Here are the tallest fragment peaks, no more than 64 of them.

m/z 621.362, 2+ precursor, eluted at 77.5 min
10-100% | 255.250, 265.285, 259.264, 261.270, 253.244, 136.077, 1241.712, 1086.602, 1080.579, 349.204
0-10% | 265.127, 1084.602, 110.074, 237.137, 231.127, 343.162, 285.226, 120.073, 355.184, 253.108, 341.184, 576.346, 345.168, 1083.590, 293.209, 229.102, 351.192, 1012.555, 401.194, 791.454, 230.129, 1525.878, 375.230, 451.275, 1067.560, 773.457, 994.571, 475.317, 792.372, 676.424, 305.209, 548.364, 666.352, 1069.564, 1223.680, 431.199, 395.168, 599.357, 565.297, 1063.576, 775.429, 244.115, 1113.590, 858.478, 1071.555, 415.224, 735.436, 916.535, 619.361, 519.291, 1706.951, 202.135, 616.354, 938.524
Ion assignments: 136.077 (imm Y), 451.275 (y3), 475.317 (b2), 548.364 (a3), 666.352 (y5), 773.457 (b5-18), 791.454 (b5), 1241.712 (precursor)
Peptide call: (tmtpro)-GLTQSYLR
Reliability: very likely
PTMs: a TMTpro tag on the N-terminus
Elemental formula: C49[13C]7H93N13[15N]2O16
Calculated monoisotopic mass: 1240.7100 Da
Observed mass: 1240.709 Da
Order not shown by the fragments: G1-L2, Q4-S5, Y6-R8

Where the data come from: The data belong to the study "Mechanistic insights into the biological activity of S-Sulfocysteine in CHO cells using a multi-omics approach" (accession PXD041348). The biological material was derived from Cricetulus griseus. The study examines how S-sulfocysteine, a cysteine derivative used in feeds, is taken up and metabolized by antibody-producing CHO-K1 GS cells during a fed-batch process. Cells fed cysteine or S-sulfocysteine were sampled over culture days for metabolomics and TMT-based proteomics. These runs are high-pH fractions of one TMT-multiplexed day-10 proteome sample. The digesting enzyme was trypsin. Source instrument: timsTOF Pro.